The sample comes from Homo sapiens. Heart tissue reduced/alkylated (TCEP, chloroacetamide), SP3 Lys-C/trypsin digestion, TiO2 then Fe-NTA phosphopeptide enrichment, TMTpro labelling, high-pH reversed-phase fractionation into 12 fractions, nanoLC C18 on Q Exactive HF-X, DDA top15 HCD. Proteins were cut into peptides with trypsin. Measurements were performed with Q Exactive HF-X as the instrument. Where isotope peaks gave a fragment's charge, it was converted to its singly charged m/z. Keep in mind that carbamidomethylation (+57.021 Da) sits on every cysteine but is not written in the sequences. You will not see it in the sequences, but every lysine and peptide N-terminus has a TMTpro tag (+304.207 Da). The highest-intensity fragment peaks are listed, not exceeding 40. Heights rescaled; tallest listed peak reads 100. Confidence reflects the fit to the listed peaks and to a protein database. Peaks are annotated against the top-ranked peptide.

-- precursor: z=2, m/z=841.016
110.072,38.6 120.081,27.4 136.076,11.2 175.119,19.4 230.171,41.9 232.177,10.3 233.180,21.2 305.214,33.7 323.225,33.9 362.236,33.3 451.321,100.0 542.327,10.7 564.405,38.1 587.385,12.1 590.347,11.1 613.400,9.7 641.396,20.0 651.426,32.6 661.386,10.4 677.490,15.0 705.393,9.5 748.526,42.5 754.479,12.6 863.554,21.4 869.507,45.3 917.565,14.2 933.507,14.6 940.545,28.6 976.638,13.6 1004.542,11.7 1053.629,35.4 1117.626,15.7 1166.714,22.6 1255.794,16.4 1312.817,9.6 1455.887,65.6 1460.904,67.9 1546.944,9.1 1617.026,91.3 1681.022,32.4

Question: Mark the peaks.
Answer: 451.321: y1 +K, 564.405: y2 +I, 677.490: y3 +L, 748.526: y4 +A, 863.554: y5 +D, 976.638: y6 +L, 362.236: b1 +G, 705.393: b4 +PM[+15.9949]V, 933.507: b6 +LD, 1004.542: b7 +A, 1117.626: b8 +L, 1255.794: y9-CH4SO, 542.327: b3-CH4SO, 641.396: b4-CH4SO, 754.479: b5-CH4SO, 869.507: b6-CH4SO, 940.545: b7-CH4SO, 1053.629: b8-CH4SO, 1166.714: b9-CH4SO, 1681.022: precursor, 305.214: cleaved tag

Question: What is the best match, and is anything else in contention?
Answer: GPM[+15.9949]VLDALIK
Confidence: 90%
Lower-ranked matches: GP[+15.9949]MVLDALIK (prob. 5%)
The peaks do not settle the modification site.

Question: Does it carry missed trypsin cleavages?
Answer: Missed cleavages: none.